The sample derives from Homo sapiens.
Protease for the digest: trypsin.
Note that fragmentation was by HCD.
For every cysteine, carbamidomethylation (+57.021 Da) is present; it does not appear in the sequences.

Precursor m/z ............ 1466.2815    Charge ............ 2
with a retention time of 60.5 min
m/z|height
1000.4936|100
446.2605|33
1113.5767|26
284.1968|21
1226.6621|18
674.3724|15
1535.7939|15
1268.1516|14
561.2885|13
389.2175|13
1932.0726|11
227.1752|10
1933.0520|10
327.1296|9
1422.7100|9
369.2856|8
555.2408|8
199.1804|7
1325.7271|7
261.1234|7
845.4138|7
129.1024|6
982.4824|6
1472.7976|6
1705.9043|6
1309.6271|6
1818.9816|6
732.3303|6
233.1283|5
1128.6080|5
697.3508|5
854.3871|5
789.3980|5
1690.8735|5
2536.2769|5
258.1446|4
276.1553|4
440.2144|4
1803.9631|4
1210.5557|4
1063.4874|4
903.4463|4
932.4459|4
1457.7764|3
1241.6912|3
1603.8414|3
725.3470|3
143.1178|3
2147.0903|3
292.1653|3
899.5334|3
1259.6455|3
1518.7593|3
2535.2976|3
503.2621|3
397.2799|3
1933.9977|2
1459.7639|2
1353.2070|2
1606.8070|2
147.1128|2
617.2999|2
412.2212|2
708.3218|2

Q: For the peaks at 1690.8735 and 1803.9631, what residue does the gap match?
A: It works out to 113.0896, which fits leucine or isoleucine (L/I) (residue mass 113.0841).

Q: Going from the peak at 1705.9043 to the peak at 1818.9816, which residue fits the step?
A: Delta = 113.0773; match: leucine or isoleucine (L/I) (residue mass 113.0841).

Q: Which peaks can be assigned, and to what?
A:
- 147.1128: y1
- 276.1553: y2
- 446.2605: y4
- 561.2885: y5
- 674.3724: y6
- 789.3980: y7
- 903.4463: y8
- 1000.4936: y9
- 1113.5767: y10
- 1226.6621: y11
- 1325.7271: y12
- 1472.7976: y13
- 1603.8414: y14
- 1690.8735: y15
- 1803.9631: y16
- 2147.0903: y19
- 2535.2976: y22
- 1268.1516: y22(2+)
- 1353.2070: y24(2+)
- 227.1752: b2
- 284.1968: b3
- 397.2799: b4
- 899.5334: b8
- 1128.6080: b10
- 1241.6912: b11
- 1459.7639: b13
- 1705.9043: b15
- 1818.9816: b16
- 1932.0726: b17
- 129.1024: y1-H2O
- 258.1446: y2-H2O
- 982.4824: y9-H2O
- 199.1804: a2
- 369.2856: a4
- 1457.7764: precursor-NH3(2+)
- 233.1283: internal PY-CO
- 261.1234: internal PY
- 292.1653: internal YK
- 327.1296: internal PND
- 389.2175: internal PYK
- 440.2144: internal LPND
- 503.2621: internal PYKN
- 555.2408: internal PNDID
- 617.2999: internal PYKNN
- 732.3303: internal PYKNND

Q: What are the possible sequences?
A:
1) ILGIPYKNNDLSMFVLLPNDIDGLEK	99%

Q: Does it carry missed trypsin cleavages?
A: 1 found, after K7.

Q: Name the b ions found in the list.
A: b2, b3, b4, b8, b10, b11, b13, b15, b16 and b17.

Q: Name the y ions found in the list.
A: y1, y2, y4, y5, y6, y7, y8, y9, y10, y11, y12, y13, y14, y15, y16, y19, y22 and y24.

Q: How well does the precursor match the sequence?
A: Expected m/z 1466.2804; deviation +0.7 ppm.